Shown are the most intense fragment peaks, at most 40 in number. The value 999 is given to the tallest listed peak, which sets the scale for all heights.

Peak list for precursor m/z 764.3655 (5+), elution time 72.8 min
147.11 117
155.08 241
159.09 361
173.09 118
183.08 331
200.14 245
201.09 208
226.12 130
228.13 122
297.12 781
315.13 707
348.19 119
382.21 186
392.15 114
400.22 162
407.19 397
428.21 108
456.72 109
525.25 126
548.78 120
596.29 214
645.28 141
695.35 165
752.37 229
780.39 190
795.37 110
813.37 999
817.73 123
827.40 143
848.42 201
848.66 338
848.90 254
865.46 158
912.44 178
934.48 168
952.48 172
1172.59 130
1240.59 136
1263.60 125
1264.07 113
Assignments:
ion	m/z
y1	147.11
int. PG	155.08
W immonium	159.09
a2	173.09
b2-H2O	183.08
int. NI-CO	200.14
b2	201.09
int. PGA	226.12
int. NI	228.13
b3-H2O	297.12
b3	315.13
y3	348.19
a4	400.22
y7++	407.19
b4	428.21
y8++	456.72
int. PPGAMA	525.25
y5	645.28
y7	813.37
y8	912.44
Peptide call: EANIPPGAMAAVGLSWEEC[+57.0215]KQRC[+57.0215]PPGVVPAC[+57.0215]HNSK
ID confidence: 90%
Modifications: carbamidomethylation on C19, carbamidomethylation on C23 and carbamidomethylation on C31; Formula: C162H257N49O50S4; Calculated mass: 3816.7957 Da; Error: -1.2 ppm; Bond coverage: 8 of 34; Precursor neutral mass: 3816.791 Da; Residues whose order the peaks leave open: E1-A2, P5-V27, P29-A30, C31-H32, N33-S34

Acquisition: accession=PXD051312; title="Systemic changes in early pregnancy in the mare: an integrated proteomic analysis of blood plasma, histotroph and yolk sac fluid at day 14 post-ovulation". The sample analysed here came from Equus caballus. enzyme=trypsin. The experiment used HCD for fragmentation.